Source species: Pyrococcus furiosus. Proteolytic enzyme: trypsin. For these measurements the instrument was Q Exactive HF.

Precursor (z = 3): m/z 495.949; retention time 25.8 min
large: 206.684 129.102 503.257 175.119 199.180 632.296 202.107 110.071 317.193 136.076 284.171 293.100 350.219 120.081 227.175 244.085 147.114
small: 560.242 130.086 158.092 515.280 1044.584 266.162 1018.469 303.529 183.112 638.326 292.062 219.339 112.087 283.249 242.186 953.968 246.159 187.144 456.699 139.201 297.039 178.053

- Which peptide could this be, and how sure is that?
  LLLKGESIEGEAAR
Match probability: 0.99

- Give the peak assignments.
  {"112.09": "imm. R-NH3", "158.09": "y1-NH3", "175.12": "y1", "199.18": "a2", "227.18": "b2", "246.16": "y2", "317.19": "y3", "503.26": "y5", "632.30": "y6", "1018.47": "y10"}